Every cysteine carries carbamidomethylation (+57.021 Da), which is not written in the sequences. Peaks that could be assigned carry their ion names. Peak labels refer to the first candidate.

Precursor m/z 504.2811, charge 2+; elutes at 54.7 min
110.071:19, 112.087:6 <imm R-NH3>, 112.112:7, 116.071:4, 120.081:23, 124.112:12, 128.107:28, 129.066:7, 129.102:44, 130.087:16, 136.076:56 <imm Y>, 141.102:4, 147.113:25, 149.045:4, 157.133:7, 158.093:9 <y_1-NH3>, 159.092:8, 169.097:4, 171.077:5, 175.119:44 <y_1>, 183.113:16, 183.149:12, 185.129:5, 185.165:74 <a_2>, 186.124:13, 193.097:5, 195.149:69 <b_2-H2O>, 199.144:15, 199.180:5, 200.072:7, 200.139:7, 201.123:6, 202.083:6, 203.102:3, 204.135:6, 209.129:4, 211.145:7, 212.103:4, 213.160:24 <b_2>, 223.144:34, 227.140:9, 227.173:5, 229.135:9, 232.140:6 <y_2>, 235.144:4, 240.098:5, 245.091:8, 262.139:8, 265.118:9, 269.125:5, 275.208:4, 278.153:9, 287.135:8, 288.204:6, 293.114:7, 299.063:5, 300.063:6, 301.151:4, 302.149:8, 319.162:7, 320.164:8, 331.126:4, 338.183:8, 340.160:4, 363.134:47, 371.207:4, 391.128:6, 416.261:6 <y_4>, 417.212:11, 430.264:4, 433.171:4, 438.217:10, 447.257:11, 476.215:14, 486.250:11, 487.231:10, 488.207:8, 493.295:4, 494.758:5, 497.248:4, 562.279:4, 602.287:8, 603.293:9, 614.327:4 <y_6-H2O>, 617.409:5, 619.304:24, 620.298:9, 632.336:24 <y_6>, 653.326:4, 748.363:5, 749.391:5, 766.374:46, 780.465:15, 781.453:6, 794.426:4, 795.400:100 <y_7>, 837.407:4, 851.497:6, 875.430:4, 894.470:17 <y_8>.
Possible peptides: {"IVYESAIGR": "firm"}
Elemental formula: C45H74N12O14
Error: +2.9 ppm
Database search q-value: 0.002
Organism: Bombyx mori
Precursor neutral mass: 1006.548 Da

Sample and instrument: Source organism: Bombyx mori. Conditions of this sample: material: whole animal; time: egg, freshly laid (white); stage: egg. The peptides result from digestion with trypsin. Instrument used: Orbitrap Exploris 480. Fragmentation used: HCD.